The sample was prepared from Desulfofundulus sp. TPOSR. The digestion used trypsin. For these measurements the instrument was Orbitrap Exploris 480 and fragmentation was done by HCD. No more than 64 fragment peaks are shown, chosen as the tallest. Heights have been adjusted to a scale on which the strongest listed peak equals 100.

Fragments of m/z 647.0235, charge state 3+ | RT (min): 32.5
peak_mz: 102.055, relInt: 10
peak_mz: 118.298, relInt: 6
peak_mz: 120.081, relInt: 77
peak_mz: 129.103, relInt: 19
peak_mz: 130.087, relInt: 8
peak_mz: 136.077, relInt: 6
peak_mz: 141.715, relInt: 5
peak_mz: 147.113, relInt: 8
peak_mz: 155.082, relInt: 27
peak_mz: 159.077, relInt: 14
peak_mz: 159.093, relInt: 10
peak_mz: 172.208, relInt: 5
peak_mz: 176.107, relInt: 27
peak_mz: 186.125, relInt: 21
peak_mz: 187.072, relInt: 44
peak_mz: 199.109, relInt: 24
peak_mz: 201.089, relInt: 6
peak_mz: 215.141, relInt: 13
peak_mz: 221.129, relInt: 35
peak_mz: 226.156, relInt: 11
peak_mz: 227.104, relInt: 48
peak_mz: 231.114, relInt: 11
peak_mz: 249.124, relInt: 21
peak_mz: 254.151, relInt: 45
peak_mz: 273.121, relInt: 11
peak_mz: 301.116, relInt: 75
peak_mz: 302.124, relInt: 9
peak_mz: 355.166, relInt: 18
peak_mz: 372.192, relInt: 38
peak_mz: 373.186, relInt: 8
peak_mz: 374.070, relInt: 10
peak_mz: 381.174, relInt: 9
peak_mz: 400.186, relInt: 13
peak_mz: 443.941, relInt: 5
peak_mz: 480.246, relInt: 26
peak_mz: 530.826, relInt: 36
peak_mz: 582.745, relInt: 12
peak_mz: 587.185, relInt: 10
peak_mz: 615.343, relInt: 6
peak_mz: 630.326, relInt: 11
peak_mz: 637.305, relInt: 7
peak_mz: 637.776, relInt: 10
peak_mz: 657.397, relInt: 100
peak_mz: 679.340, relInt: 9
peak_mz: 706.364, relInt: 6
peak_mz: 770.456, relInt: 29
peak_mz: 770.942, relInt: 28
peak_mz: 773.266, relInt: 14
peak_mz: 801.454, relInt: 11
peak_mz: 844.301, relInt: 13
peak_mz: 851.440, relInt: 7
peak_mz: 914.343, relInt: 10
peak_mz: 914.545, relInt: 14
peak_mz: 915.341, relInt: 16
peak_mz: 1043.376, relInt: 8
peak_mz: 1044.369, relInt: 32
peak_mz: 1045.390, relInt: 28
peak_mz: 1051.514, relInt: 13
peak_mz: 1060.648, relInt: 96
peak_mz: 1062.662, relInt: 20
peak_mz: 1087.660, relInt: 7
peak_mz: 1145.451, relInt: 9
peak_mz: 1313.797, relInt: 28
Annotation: 147.11 y1 | 1060.65 y9 | 530.83 y9²⁺ | 1313.80 y12 | 657.40 y12²⁺ | 770.46 y14²⁺ | 187.07 b2 | 301.12 b3 | 400.19 b4 | 129.10 y1-H2O | 130.09 y1-NH3 | 159.08 a2 | 273.12 a3 | 372.19 a4 | 155.08 internal-PG | 199.11 internal-PE-CO | 227.10 internal-PE | 254.15 internal-PGV | 480.25 internal-PEPGV | 102.06 immonium E | 120.08 immonium F
Likeliest peptide: GENVPEPGVPESFKVLIK
Estimated confidence: 0.90
Calculated monoisotopic mass: 1938.0462 Da; Mass error: +1.3 ppm; Bond coverage: 6 of 17; From protein: DNA-directed RNA polymerase subunit beta (rpoB, A0A1M6LZP6); Neutral mass: 1938.049 Da